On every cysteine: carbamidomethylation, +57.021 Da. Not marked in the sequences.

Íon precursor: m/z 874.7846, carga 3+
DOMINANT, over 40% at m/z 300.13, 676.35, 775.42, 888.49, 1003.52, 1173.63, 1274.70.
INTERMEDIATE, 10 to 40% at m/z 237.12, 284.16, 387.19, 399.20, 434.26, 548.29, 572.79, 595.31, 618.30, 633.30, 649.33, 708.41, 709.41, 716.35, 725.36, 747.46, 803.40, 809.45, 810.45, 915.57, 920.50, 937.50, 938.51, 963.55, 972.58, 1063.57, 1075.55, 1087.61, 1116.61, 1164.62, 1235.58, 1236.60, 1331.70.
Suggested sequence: [Acetyl]-LQVEHPVTECITGLDLVQEMIR
Assignment confidence: leaning
Other contenders: -
Interpreted peaks:
284.16: b2
387.19: int(TGLD)
548.29: y4
618.30: b10^2
649.33: b5
676.35: y5
716.35: b12-H2O^2
725.36: b12^2
775.42: y6
888.49: y7
1003.52: y8
1075.55: b9
1116.61: y9
1173.63: y10
1235.58: b10
1274.70: y11

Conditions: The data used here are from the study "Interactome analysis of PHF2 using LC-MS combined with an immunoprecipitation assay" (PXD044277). The sample analysed here came from Homo sapiens. Experimental condition: strain: HepG2; material: cells; genotype: overexpression of Flag/SBP-tagged PHF2; extract: streptavidin affinity pull-down; treatment: bait: Flag/SBP-PHF2. The digestion used trypsin. Setup: Q Exactive, HCD.